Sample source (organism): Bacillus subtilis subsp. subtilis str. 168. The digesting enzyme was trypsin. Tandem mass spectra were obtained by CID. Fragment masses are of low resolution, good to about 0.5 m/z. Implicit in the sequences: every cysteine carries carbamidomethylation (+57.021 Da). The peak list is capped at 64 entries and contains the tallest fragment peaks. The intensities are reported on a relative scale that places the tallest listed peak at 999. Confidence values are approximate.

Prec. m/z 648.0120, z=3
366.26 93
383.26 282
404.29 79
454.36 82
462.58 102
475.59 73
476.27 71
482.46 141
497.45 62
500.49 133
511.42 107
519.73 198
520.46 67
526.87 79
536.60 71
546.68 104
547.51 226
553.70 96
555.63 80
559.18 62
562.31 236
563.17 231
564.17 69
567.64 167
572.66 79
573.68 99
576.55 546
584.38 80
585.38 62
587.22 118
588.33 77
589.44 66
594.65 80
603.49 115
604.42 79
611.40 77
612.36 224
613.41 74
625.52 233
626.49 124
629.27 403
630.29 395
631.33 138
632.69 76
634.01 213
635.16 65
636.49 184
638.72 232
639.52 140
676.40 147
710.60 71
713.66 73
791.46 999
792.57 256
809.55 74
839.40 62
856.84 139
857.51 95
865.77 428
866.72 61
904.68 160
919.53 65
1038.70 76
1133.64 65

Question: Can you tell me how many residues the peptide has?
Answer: 19 residues long.

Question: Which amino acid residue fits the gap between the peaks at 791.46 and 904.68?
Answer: Delta = 113.22; match: leucine or isoleucine (L/I) (residue mass 113.08).

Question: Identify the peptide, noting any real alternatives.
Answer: IVGRAGVGVDNIDIDEATK [0.99]

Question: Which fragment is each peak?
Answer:
y7 791.46
b12(2+) 576.55
y17(2+) 865.77
y7 iso1 792.57
b13(2+) 634.01
b11(2+) 519.73
b7-NH3 or y12-H2O(2+) 636.49
y10(2+) or b12-H2O(2+) 567.64
y8 904.68
y6 676.40
b11 1038.70
b9 809.55
b8 710.60
b5 497.45

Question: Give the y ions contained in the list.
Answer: y6, y7, y8 and y17.

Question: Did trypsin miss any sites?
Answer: 1: after R4.

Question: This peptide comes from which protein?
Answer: D-3-phosphoglycerate dehydrogenase (serA, P35136), residues 65 to 83.